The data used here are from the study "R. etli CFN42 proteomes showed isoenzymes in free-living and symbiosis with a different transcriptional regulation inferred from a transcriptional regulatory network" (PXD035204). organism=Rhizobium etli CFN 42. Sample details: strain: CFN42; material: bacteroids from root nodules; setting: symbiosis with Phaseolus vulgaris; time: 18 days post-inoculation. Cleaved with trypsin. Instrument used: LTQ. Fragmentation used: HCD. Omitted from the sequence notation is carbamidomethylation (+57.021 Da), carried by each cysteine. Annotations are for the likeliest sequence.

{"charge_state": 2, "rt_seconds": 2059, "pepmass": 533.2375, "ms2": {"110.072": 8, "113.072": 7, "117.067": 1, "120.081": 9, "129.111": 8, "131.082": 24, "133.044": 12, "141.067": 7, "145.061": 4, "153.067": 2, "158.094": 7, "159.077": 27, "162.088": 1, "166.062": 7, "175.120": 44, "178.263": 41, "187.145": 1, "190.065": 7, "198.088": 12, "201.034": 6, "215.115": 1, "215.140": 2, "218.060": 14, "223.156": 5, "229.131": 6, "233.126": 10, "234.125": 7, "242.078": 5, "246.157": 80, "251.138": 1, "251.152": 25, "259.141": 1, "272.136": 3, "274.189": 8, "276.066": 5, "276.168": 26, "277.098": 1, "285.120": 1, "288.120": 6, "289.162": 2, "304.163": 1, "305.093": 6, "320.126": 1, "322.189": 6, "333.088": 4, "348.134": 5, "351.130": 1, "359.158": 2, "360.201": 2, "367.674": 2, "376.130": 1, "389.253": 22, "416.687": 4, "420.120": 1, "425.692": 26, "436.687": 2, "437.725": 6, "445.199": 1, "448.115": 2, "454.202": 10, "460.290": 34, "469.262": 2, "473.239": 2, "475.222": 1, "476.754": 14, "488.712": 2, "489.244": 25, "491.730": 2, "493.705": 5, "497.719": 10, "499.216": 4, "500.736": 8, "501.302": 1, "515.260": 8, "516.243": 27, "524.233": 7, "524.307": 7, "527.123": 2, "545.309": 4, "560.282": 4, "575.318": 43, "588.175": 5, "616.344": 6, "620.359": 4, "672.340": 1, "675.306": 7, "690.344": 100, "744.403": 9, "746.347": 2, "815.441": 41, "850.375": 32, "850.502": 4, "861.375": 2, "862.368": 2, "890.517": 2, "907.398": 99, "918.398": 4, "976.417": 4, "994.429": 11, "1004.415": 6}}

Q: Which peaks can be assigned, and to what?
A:
* 117.067 = internal-SG-CO
* 131.082 = a2+
* 133.044 = imm C(cam)
* 141.067 = b2-H2O+
* 145.061 = internal-SG
* 158.094 = y1-NH3+
* 159.077 = b2+
* 175.120 = y1+
* 187.145 = internal-LT-CO
* 190.065 = internal-GC-CO
* 198.088 = b3-H2O+
* 215.140 = internal-LT
* 218.060 = internal-GC
* 259.141 = y2-NH3+
* 276.066 = internal-CD
* 276.168 = y2+
* 305.093 = internal-SGC
* 333.088 = internal-GCD
* 348.134 = a4+
* 376.130 = b4+
* 389.253 = y3+
* 416.687 = y7-H2O++
* 420.120 = internal-SGCD
* 425.692 = y7++
* 445.199 = y8-H2O++
* 448.115 = internal-GCDD
* 454.202 = y8++
* 460.290 = y4+
* 488.712 = y9-H2O++
* 497.719 = y9++
* 524.233 = parent-H2O++
* 575.318 = y5+
* 588.175 = b6-H2O+
* 672.340 = y6-H2O+
* 690.344 = y6+
* 850.375 = y7+
* 907.398 = y8+
* 976.417 = y9-H2O+
* 994.429 = y9+

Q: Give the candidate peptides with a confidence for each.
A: ASGCDDALTR 0.99
Probably co-isolated: LHAQAAAEVR (2+), giving b2+ 251.152, y2+ 274.189, b3+ 322.189, y5+ 545.309, y6+ 616.344, y7+ 744.403, y8+ 815.441